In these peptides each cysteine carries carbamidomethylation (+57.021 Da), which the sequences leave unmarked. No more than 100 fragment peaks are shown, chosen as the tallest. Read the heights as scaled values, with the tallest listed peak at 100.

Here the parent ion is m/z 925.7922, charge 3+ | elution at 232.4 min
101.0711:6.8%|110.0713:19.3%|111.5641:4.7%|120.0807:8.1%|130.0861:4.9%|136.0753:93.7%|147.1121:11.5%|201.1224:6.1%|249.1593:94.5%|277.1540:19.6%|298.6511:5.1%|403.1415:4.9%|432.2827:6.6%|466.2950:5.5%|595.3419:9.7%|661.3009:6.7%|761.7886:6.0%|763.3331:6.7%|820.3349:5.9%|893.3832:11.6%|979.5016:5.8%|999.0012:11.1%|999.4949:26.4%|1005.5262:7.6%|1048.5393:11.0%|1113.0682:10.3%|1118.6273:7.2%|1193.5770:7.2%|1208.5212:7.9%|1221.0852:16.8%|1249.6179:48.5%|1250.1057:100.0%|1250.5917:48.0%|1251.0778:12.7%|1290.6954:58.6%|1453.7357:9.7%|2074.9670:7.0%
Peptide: YIGGCQVGSYVHYPTISTDMLSVVK picked at isotope +1
P(correct): 0.90
Modified residues: only the fixed ones | Chemical formula: C124H192N30O38S2 | Explained intensity: 62% | Backbone bonds with an ion: 9 of 24 | Protein match: GDP-Man:Man(3)GlcNAc(2)-PP-Dol alpha-1,2-mannosyltransferase (ALG11, Q2TAA5) | Organism: Homo sapiens | Neutral mass: 2774.355 Da (M+1 peak) | Stretches of unproven order: Y1-I2, G4-Q6, G8-H12, P14-I16, S17-L21, S22-V24
Marked peaks:
101.0711  imm(Q)
110.0713  imm(H)
130.0861  y1-NH3
136.0753  imm(Y)
147.1121  y1
201.1224  IS internal
249.1593  a2
277.1540  b2
432.2827  y4
661.3009  b12++
979.5016  y9
999.0012  y18++
999.4949  y18++ 13C
1048.5393  y19++
1221.0852  y22++
1249.6179  y23++
1290.6954  y12
1453.7357  y13

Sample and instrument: Taxonomy: Homo sapiens. The sample was digested using trypsin. Ions fragmented via HCD.